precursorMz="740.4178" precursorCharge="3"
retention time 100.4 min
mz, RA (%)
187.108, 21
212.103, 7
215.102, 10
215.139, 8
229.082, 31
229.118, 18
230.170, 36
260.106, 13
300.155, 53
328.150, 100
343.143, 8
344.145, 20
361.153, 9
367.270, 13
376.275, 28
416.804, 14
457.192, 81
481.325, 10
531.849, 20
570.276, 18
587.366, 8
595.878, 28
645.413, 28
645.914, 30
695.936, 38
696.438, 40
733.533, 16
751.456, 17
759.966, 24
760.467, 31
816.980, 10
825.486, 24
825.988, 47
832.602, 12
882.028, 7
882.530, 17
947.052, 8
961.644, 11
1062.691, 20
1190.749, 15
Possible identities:
- [+42.0106]-ADVEIMQTVQTEVK[+229.1629]K[+229.1629]	0.99
Mods: acetylation on the N-terminus, a TMT 6/10/11-plex tag on K14 and a TMT 6/10/11-plex tag on K15 | Formula: C91[13C]8H169N21[15N]2O31S | Calculated mass: 2218.2285 Da | Precursor error: +1.4 ppm | Matched intensity: 91% | Organism: Drosophila melanogaster | Neutral mass: 2218.232 Da | Order not shown by the fragments: A1-D2
Fragment matches: 328.150 [b3]; 457.192 [b4]; 300.155 [a3]; 696.438 [y8^2+ M+1]; 695.936 [y8^2+]; 230.170 [tag ion]; 760.467 [y9^2+ M+1]; 229.082 [b2]; 645.914 [y7^2+ M+1]; 645.413 [y7^2+]; 595.878 [y6^2+]; 376.275 [y1]; 759.966 [y9^2+]; 825.486 [y10^2+]; 187.108 [int(DV-CO)]; 1062.691 [y5]; 531.849 [y5^2+]; 344.145 [int(DVE)]; 570.276 [b5]; 229.118 [int(VE)]; 751.456 [y9-NH3^2+]; 733.533 [y2]; 1190.749 [y6]; 416.804 [y3^2+]; 260.106 [int(MQ)]; 367.270 [y2^2+]; 832.602 [y3]; 961.644 [y4]; 481.325 [y4^2+]; 215.102 [int(DV)]; 816.980 [y10-NH3^2+]; 361.153 [int(MQT)]; 343.143 [int(MQT-H2O)]; 587.366 [y6-NH3^2+]; 882.028 [y11^2+]

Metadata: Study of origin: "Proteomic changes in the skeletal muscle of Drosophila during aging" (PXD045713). This sample is of Drosophila melanogaster origin. The study asks how the skeletal muscle proteome of Drosophila changes with age, as part of work on the ubiquitin-conjugating enzyme UBE2D/eff in proteostasis. Thoraces from young (1-week) and old (8-week) male w1118 flies (5 biological replicates each) were TMT-labelled, pooled and fractionated, so every run holds all samples. The sample: run type: fraction series; strain: w1118; material: thorax (skeletal muscle), male; mixed conditions: age 1 week and 8 weeks; fraction: 10. enzyme=trypsin. Instrument: Orbitrap Fusion, HCD.